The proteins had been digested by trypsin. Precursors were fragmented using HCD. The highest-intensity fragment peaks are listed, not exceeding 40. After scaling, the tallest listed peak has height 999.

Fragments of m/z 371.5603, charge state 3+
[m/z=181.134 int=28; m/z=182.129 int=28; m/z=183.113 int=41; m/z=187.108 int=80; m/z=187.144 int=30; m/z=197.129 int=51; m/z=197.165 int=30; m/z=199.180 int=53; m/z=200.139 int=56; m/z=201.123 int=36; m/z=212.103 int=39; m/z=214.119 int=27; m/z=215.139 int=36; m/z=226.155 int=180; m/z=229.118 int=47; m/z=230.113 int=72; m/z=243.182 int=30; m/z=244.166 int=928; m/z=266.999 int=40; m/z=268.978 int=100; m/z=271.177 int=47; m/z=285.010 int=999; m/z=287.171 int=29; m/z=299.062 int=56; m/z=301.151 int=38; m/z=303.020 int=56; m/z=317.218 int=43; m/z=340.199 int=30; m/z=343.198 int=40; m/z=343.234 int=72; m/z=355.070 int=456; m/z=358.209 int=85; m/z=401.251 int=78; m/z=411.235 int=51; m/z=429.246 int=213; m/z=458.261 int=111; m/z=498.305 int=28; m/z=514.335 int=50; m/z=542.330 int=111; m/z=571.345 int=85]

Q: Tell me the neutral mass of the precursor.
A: 1111.659 Da. Working: subtract the proton mass 1.00728 from the m/z, then multiply by 3.

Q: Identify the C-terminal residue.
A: Lysine, symbol K.

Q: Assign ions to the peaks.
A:
- 244.166: y2+
- 429.246: b5+
- 226.155: y2-H2O+
- 458.261: y4+
- 542.330: b6+
- 358.209: b4+
- 571.345: y5+
- 401.251: a5+
- 230.113: int ASA
- 343.234: y3+
- 200.139: b2+
- 411.235: b5-H2O+
- 514.335: a6+
- 183.113: b2-NH3+
- 343.198: int SAAL
- 212.103: int ASA-H2O
- 301.151: int ASAA
- 340.199: b4-H2O+
- 287.171: b3+
- 182.129: b2-H2O+

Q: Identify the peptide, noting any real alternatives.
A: KASAALLDVPK (confidence 99%)

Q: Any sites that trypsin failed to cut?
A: After K1; 1 in total.